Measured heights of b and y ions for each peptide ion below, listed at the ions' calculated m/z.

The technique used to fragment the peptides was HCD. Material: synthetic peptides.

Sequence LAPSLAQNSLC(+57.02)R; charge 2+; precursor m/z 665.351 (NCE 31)
175.1190:3.8% = y(1)
185.1284:6.0% = b(2)
335.1496:5.0% = y(2)
369.2133:8.1% = b(4)
389.1872:0.5% = y(6)++
448.2337:3.0% = y(3)
481.2478:1.9% = y(8)++
482.2973:1.5% = b(5)
524.7639:1.3% = y(9)++
535.2657:8.4% = y(4)
553.3344:0.6% = b(6)
573.2902:100.0% = y(10)++
608.8088:6.4% = y(11)++
649.3086:16.1% = y(5)
777.3672:25.4% = y(6)
848.4043:42.7% = y(7)
961.4884:18.6% = y(8)
1048.5204:22.6% = y(9)
1145.5731:18.3% = y(10)
1216.6102:0.6% = y(11)

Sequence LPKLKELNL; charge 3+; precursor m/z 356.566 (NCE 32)
132.1019:100.0% = y(1)
211.1441:20.2% = b(2)
246.1448:12.0% = y(2)
339.2391:56.4% = b(3)
355.2340:48.4% = b(6)++
359.2289:3.7% = y(3)
411.7760:6.3% = b(7)++
452.3231:17.6% = b(4)
477.8028:4.8% = y(8)++
580.4181:4.3% = b(5)
616.3665:9.6% = y(5)
709.4607:80.1% = b(6)
729.4505:16.2% = y(6)
822.5447:13.2% = b(7)
857.5455:13.1% = y(7)

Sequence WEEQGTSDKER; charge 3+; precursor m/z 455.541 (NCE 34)
175.1190:63.2% = y(1)
274.1454:8.3% = y(4)++
304.1616:16.6% = y(2)
316.1292:10.9% = b(2)
317.6614:18.4% = y(5)++
368.1852:16.3% = y(6)++
396.6960:22.8% = y(7)++
432.2565:41.1% = y(3)
445.1718:13.9% = b(3)
460.7253:19.9% = y(8)++
525.2465:19.3% = y(9)++
547.2834:31.8% = y(4)
589.7678:36.1% = y(10)++
634.3155:78.8% = y(5)
735.3632:27.5% = y(6)
792.3846:100.0% = y(7)
920.4432:21.9% = y(8)